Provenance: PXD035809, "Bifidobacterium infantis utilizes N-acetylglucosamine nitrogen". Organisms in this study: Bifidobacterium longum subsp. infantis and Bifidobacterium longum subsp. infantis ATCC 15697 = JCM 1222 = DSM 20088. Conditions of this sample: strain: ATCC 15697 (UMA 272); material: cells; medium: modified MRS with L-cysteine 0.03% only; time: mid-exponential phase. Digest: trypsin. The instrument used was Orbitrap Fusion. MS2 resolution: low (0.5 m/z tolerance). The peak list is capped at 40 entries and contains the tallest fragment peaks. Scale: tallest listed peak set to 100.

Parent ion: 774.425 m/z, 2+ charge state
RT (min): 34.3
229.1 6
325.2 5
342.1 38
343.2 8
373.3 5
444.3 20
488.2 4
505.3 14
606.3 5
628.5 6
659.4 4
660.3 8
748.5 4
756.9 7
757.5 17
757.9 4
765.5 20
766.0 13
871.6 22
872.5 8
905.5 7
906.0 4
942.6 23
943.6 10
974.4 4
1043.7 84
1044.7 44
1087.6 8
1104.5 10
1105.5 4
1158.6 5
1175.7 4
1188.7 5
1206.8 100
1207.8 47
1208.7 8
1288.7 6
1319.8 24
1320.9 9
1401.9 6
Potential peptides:
* NNLYTANEAIALLK - 99%
Modifications: none
Elemental formula: C69H114N18O22
Matched intensity: 91%
Backbone bonds with an ion: 11 of 13
Residues whose order the peaks leave open: A9-I10
Peak annotations: {"1206.8": "y11", "1043.7": "y10", "1207.8": "y11 iso1", "1044.7": "y10 iso1", "342.1": "b3", "1319.8": "y12", "942.6": "y9", "871.6": "y8", "444.3": "y4", "765.5": "precursor-H2O(2+)", "757.5": "y7", "505.3": "b4", "1104.5": "b10", "943.6": "y9 iso1", "1320.9": "y12 iso1", "1087.6": "b10-NH3", "872.5": "y8 iso1", "660.3": "b6-NH3", "628.5": "y6", "229.1": "b2", "1401.9": "b13", "1288.7": "b12", "606.3": "b5", "373.3": "y3", "1158.6": "b11-NH3", "325.2": "b3-NH3", "1188.7": "y11-H2O", "488.2": "b4-NH3", "659.4": "b6-H2O", "1175.7": "b11", "974.4": "b9-NH3", "1105.5": "b10 iso1"}